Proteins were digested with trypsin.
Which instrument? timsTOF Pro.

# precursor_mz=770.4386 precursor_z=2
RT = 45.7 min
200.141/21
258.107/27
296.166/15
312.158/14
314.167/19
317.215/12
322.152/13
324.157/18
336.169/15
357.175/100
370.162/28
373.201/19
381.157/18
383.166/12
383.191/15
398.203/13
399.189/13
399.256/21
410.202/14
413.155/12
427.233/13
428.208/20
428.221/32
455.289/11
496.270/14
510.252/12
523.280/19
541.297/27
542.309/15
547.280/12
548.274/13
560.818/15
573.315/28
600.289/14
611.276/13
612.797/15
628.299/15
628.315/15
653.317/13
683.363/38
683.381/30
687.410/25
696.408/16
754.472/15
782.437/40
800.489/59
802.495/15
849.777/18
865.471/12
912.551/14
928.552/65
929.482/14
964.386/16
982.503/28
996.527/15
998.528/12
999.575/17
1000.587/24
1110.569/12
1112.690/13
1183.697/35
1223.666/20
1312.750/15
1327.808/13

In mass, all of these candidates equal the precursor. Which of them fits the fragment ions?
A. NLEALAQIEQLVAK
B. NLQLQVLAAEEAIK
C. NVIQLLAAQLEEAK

Choice A (NLEALAQIEQLVAK). Compare the matched b and y ions: 13 for A, 2 for B and 0 for C.

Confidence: 0.99
Ion assignments: 317.215 (y3), 687.410 (y6), 800.489 (y7), 928.552 (y8), 999.575 (y9), 1183.697 (y11), 1312.750 (y12), 357.175 (b3), 428.208 (b4), 541.297 (b5), 982.503 (b9), 1110.569 (b10), 1223.666 (b11), 410.202 (b4-H2O), 523.280 (b5-H2O), 200.141 (a2), 314.167 (internal LEA)